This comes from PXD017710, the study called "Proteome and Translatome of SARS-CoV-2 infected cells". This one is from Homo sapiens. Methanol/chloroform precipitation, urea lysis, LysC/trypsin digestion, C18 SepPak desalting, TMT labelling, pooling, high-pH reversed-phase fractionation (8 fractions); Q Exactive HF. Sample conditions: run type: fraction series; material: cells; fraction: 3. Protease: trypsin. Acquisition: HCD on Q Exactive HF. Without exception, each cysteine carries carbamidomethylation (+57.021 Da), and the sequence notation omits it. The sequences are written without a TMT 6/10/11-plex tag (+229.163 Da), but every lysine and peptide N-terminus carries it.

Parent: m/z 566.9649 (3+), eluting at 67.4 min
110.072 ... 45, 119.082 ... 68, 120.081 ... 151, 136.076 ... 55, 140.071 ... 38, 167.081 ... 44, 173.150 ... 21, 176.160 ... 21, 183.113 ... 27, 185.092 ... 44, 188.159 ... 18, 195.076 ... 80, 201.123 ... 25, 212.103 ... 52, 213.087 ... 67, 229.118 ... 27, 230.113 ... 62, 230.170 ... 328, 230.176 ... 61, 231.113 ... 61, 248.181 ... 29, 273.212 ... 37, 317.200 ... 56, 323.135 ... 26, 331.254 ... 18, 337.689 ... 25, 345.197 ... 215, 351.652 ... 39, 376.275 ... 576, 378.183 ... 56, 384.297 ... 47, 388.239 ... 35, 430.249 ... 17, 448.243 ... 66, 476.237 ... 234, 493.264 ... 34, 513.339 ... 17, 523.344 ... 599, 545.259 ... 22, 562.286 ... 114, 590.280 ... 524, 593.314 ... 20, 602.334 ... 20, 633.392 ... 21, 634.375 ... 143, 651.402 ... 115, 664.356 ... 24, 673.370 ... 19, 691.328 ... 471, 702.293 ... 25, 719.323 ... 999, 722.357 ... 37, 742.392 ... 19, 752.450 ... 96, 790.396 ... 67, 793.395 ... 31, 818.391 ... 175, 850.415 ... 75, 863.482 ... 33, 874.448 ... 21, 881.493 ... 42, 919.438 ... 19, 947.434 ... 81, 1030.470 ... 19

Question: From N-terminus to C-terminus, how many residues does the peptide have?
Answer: Length: 10 residues.

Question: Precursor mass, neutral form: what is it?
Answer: Neutral mass: 1697.873 Da; formula: (m/z − 1.00728) × 3.

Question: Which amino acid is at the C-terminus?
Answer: Residue: lysine (K).

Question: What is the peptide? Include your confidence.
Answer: DMNEVETQFK (secure, 99%)

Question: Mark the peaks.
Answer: 376.275 is y1, 523.344 is y2, 651.402 is y3, 752.450 is y4, 881.493 is y5, 345.197 is b1, 476.237 is b2, 590.280 is b3, 719.323 is b4, 818.391 is b5, 947.434 is b6, 633.392 is y3-H2O, 634.375 is y3-NH3, 863.482 is y5-H2O, 702.293 is b4-NH3, 1030.470 is b7-H2O, 317.200 is a1, 448.243 is a2, 562.286 is a3, 691.328 is a4, 790.396 is a5, 919.438 is a6, 201.123 is EV-CO internal, 212.103 is TQ-H2O internal, 229.118 is EV internal, 230.113 is TQ internal, 120.081 is immonium F, 230.170 is tag ion

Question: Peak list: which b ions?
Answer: b1, b2, b3, b4, b5 and b6.

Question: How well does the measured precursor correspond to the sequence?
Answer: Referenced to the computed m/z of 566.9639, the error is +1.7 ppm.